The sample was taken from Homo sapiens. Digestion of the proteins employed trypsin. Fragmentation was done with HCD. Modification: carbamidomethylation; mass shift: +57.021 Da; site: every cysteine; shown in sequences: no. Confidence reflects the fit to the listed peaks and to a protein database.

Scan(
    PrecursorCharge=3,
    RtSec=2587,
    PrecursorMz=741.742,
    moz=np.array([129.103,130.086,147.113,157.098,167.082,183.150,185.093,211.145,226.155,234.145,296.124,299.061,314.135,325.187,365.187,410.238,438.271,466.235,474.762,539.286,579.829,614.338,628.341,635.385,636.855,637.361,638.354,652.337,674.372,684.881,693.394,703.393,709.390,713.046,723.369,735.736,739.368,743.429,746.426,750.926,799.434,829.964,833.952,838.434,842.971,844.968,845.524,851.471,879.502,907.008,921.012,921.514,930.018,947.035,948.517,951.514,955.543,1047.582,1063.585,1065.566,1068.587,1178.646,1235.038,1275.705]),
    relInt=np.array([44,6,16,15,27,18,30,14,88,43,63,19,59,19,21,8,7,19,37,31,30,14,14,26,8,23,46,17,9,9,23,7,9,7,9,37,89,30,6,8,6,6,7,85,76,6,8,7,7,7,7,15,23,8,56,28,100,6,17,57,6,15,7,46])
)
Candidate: PSEPKPSPKPLNLVSSVTMSK (99%)
Modifications: none
Formula: C98H167N25O31S
Theoretical neutral mass: 2222.1981 Da
Matched intensity: 91%
Protein match: Forkhead box protein P2 (FOXP2, O15409)
Location: 413-433
Order taken from the database: P6-S7, P8-K9
Peak identities: 955.543 -> y_18++ | 739.368 -> y_7+ | 226.155 -> internal-PK | 838.434 -> y_8+ | 842.971 -> y_16++ | 296.124 -> b_3-H2O+ | 314.135 -> b_3+ | 1065.566 -> y_10+ | 948.517 -> b_9+ | 1275.705 -> y_12+ | 638.354 -> y_12++ | 129.103 -> y_1-H2O+ | 234.145 -> y_2+ | 474.762 -> b_9++ | 735.736 -> parent-H2O+++ | 539.286 -> b_5+ | 185.093 -> b_2+ | 579.829 -> b_11++ | 951.514 -> y_9+ | 167.082 -> b_2-H2O+ | 635.385 -> internal-PKPSPK | 637.361 -> y_18+++ | 693.394 -> b_13++ | 930.018 -> b_18++ | 365.187 -> y_3+ | 466.235 -> y_4+ | 325.187 -> internal-PLN | 183.150 -> internal-PL-CO | 1063.585 -> y_20++ | 652.337 -> y_6+ | 147.113 -> y_1+ | 1178.646 -> y_11+ | 157.098 -> a_2+ | 921.514 -> b_18-NH3++ | 628.341 -> b_12-NH3++ | 211.145 -> internal-PL | 723.369 -> b_7+ | 709.390 -> y_20+++ | 684.881 -> b_13-NH3++ | 410.238 -> internal-PKPS | 947.035 -> y_18-NH3++ | 636.855 -> b_12++ | 750.926 -> y_14++ | 921.012 -> b_18-H2O++ | 879.502 -> b_17++ | 907.008 -> y_17++ | 438.271 -> internal-PLNL | 130.086 -> y_1-NH3+ | 829.964 -> b_16++